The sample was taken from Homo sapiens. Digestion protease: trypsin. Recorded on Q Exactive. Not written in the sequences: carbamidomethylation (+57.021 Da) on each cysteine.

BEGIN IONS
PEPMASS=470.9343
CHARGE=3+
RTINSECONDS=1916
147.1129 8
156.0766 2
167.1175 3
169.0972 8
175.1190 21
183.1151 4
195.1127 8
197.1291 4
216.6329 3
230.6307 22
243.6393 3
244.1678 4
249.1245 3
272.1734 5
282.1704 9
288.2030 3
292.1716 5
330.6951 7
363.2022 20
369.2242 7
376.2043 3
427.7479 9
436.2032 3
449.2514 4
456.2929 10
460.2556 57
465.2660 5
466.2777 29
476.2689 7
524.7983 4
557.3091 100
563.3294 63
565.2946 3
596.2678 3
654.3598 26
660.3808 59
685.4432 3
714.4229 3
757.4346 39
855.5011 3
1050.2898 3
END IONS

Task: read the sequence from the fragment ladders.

Given a precursor m/z of 470.9343 and a charge of 3+, the neutral mass equals 1409.781 Da.

We read the y series from the C-terminus, starting from water plus a proton (19.018):
y1 175.1190: +156.1012 = R
y2 272.1734: +97.0544 = P
y3 369.2242: +97.0508 = P
y4 466.2777: +97.0535 = P
y5 563.3294: +97.0517 = P
y6 660.3808: +97.0514 = P
y7 757.4346: +97.0538 = P
Last y ion to whole peptide (MH+): 653.35 = unidentified residues

The b-ion series, read from the N-terminus, with a start of 1.007 (one proton):
b2 169.0972: +168.0899 = tentatively A + P, order unknown
b4 363.2022: +194.1050 = maybe P + P
b5 460.2556: +97.0534 = P
b6 557.3091: +97.0535 = P
b7 654.3598: +97.0507 = P

Putting the steps together: {168.0899}{194.1050}PPPPPPPPPR. This is not a full sequence.

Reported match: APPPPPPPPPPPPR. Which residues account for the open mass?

AP accounts for the 168.0899 gap (calc. 168.090).
PP accounts for the 194.1050 gap (calc. 194.106).
Its calculated mass is 1409.782 Da, and the precursor gives 1409.781.

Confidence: almost certain
Explained peaks: 557.31 b6, 563.33 y5, 660.38 y6, 460.26 b5, 757.43 y7, 466.28 y4, 654.36 b7, 175.12 y1, 363.20 b4, 427.75 y8++, 282.17 y5++, 169.10 b2, 195.11 PP internal, 369.22 y3, 476.27 y9++, 330.70 y6++, 272.17 y2, 524.80 y10++, 449.25 y4-NH3, 167.12 PP-CO internal